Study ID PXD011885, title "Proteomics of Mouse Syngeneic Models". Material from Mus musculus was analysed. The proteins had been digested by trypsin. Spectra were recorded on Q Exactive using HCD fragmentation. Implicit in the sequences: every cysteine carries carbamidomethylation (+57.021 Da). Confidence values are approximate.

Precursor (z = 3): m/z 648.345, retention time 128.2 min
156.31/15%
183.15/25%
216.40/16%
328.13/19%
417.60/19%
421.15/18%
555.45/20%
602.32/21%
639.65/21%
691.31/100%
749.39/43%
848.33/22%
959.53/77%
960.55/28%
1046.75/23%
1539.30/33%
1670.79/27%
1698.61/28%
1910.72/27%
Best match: M[Oxidation]DPALFPPVPLFSGVPSR
Chance of being right: 60%
Precursor neutral mass: 1942.013 Da
Explained peaks: y6 at 602.32; b6 at 691.31; y7 at 749.39; y9 at 959.53